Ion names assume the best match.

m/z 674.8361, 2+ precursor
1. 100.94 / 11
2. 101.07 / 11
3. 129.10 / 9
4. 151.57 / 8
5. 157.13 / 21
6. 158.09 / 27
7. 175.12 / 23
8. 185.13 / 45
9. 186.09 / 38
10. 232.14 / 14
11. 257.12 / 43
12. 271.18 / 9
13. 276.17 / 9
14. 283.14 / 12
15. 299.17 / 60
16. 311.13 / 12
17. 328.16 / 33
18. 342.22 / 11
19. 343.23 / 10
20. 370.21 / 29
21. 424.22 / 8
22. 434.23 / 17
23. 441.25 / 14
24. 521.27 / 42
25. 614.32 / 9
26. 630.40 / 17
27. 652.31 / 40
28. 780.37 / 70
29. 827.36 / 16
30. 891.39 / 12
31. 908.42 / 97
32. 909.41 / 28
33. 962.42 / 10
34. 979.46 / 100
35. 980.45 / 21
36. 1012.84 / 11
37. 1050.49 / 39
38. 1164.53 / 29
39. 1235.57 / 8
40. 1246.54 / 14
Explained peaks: {"101.07": "immonium Q", "157.13": "a2", "158.09": "y1-NH3", "175.12": "y1", "185.13": "b2", "186.09": "internal-AN", "257.12": "internal-QQ", "271.18": "a3", "276.17": "y2", "299.17": "b3", "328.16": "internal-AQQ", "342.22": "a4", "370.21": "b4", "424.22": "b5-NH3", "434.23": "y4", "441.25": "b5", "521.27": "y5", "652.31": "y6", "780.37": "y7", "891.39": "y8-NH3", "908.42": "y8", "979.46": "y9", "1050.49": "y10", "1164.53": "y11", "1235.57": "y12"}
Proposed sequence: IANAAQQMSSATR, 0.99
Chemical formula: C53H93N19O20S; Theoretical neutral mass: 1347.6565 Da; Precursor mass error: +0.9 ppm; Matched intensity: 81%; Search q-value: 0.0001

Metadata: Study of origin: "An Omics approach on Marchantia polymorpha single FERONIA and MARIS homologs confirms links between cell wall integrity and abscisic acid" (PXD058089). Organism(s): Marchantia polymorpha. The protease used was trypsin. The instrument in this experiment was Q Exactive Plus; ions were fragmented by HCD.